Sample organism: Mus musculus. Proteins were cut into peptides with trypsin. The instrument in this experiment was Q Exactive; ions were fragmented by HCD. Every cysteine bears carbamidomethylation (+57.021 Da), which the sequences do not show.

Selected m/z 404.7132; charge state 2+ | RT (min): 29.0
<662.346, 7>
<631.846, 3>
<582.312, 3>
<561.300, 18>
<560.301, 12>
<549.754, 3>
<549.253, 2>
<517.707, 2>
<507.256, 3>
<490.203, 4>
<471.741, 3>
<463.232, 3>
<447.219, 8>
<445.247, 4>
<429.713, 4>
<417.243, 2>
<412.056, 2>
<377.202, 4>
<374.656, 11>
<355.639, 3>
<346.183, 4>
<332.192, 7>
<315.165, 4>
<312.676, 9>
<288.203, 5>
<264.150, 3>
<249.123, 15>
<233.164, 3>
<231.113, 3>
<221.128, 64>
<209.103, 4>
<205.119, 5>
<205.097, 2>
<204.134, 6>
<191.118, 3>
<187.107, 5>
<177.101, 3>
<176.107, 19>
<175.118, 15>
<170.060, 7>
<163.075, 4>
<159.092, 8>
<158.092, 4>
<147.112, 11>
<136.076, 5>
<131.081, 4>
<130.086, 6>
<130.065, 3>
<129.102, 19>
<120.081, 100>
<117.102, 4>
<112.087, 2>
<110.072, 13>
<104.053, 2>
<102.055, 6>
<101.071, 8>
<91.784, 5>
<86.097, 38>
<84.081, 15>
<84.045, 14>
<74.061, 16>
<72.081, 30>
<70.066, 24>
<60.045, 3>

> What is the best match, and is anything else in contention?
TFIDQGK
Estimated probability: 99%

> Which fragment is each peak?
147.11 → y1
204.13 → y2
332.19 → y3
447.22 → y4
560.30 → y5
249.12 → b2
129.10 → y1-H2O
130.09 → y1-NH3
187.11 → y2-NH3
315.17 → y3-NH3
231.11 → b2-H2O
74.06 → a1
221.13 → a2
84.05 → immonium Q-NH3
84.08 → immonium K-NH3
86.10 → immonium L/I
101.07 → immonium Q
120.08 → immonium F